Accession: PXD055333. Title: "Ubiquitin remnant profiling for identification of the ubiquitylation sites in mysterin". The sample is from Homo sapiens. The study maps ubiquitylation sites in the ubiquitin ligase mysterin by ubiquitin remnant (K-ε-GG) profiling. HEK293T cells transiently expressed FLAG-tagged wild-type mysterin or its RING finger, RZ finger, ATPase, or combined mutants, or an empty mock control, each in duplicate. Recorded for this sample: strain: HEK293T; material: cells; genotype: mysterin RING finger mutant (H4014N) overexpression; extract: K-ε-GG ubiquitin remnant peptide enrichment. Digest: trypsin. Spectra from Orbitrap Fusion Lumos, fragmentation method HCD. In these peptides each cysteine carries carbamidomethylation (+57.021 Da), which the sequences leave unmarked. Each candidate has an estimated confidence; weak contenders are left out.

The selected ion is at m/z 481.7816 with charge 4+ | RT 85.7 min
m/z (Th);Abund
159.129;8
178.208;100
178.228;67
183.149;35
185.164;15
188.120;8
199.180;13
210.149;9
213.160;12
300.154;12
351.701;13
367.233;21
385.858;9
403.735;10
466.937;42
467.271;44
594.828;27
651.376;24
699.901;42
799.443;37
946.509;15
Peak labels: [(300.154, "b_3"), (351.701, "y_6++"), (466.937, "y_11+++"), (467.271, "y_11+++ M+1"), (594.828, "y_9++"), (651.376, "y_10++"), (699.901, "y_11++"), (799.443, "y_7"), (946.509, "y_8")]
Candidate: EAVILPIK[GG]FPHLFTGK [strong, 90%]
Modifications: a diglycine remnant of ubiquitin on K8 | Chemical formula: C93H146N22O22 | Backbone bonds with an ion: 7 of 15 | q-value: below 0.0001 | Measured neutral mass: 1923.097 Da | Order taken from the database: E1-V3, H11-K16